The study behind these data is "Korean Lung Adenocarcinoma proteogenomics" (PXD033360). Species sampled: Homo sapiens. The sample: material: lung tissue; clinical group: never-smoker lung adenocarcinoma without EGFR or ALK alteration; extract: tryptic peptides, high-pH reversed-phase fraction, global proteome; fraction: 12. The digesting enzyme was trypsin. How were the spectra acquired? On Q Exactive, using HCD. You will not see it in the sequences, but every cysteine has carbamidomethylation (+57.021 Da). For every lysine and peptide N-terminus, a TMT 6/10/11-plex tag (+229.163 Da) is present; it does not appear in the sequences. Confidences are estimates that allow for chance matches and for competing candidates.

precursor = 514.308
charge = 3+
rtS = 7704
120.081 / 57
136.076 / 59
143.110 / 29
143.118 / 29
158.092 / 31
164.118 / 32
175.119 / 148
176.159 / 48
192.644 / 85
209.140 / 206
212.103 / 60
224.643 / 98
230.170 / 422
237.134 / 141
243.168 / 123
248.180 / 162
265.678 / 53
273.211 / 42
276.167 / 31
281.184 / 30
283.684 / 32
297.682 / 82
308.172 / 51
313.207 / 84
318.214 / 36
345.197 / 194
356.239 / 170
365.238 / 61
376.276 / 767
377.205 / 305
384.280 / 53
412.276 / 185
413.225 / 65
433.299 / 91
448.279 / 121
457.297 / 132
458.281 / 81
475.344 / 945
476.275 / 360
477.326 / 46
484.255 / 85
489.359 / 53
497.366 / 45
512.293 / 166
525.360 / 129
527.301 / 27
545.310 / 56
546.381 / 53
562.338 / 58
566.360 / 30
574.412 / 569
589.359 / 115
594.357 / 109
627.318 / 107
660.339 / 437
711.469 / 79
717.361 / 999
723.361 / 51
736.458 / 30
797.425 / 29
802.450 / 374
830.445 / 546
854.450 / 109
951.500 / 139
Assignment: DLSDGIHVVK (very high)
PTMs: only the fixed ones
Chemical formula: C63[13C]8H119N15[15N]2O20
Theoretical neutral mass: 1539.9026 Da
Bonds covered: 9 of 9
Measured neutral mass: 1539.902 Da
Interpreted peaks:
376.28	y1
475.34	y2
574.41	y3
711.47	y4
356.24	y4++
345.20	b1
458.28	b2
545.31	b3
660.34	b4
717.36	b5
830.45	b6
484.26	b7++
527.30	b3-H2O
802.45	a6
209.14	int HV-CO
237.13	int HV
308.17	int GIH
230.17	cleaved tag